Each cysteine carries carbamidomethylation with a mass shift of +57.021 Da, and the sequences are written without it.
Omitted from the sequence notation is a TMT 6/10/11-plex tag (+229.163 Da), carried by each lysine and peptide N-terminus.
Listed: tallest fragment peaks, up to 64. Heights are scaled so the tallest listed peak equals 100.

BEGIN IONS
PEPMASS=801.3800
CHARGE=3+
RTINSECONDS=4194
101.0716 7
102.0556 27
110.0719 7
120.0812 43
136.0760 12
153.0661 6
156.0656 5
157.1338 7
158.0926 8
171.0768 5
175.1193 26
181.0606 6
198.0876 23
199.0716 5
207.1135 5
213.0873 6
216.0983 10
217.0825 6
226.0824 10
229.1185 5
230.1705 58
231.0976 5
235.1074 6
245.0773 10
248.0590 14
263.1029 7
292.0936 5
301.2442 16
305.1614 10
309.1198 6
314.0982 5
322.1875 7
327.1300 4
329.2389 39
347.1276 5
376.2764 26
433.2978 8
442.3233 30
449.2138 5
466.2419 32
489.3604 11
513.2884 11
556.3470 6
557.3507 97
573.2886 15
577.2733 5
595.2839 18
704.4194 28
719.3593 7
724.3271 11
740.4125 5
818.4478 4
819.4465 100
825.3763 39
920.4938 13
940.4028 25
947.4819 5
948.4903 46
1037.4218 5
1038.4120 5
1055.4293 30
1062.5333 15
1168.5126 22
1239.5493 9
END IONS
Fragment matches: 819.4465 -> b5; 557.3507 -> b3; 230.1705 -> intact tag; 948.4903 -> b6; 120.0812 -> imm F; 329.2389 -> b1; 825.3763 -> y7; 466.2419 -> y4; 1055.4293 -> y9; 442.3233 -> b2; 704.4194 -> b4; 102.0556 -> imm E; 175.1193 -> y1; 940.4028 -> y8; 198.0876 -> internal-NT-H2O; 1168.5126 -> y10; 595.2839 -> y5; 301.2442 -> a1; 1062.5333 -> b7; 920.4938 -> a6; 724.3271 -> y6; 216.0983 -> internal-NT; 245.0773 -> internal-DE; 305.1614 -> y2-NH3; 1239.5493 -> y11; 158.0926 -> y1-NH3; 263.1029 -> internal-DF; 322.1875 -> y2; 213.0873 -> internal-TE-H2O; 217.0825 -> internal-DT; 235.1074 -> internal-SF; 231.0976 -> internal-TE; 449.2138 -> y4-NH3; 199.0716 -> internal-DT-H2O; 1038.4120 -> y9-NH3; 207.1135 -> internal-SF-CO; 1037.4218 -> y9-H2O; 229.1185 -> internal-ID; 577.2733 -> y5-H2O
Plausible peptides:
* VIDFDENTALDDTEEGSFR (prob. 99%)
PTMs: only the fixed ones; Chemical formula: C100[13C]4H157N24[15N]O40; Intensity explained: 81%; Bond coverage: 17 of 18; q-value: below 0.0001; Protein match: Reticulocalbin-2 (Rcn2, Q8BP92); Residues: 133-151; Organism: Mus musculus; Neutral mass: 2401.118 Da; Stretches of unproven order: G16-S17

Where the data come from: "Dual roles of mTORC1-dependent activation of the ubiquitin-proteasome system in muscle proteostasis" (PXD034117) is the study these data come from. Taxonomy: Mus musculus. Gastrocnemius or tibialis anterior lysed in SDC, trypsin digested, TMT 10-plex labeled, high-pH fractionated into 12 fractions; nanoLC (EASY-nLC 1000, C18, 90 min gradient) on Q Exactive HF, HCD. Proteins were proteolysed with trypsin. Which instrument? Q Exactive HF.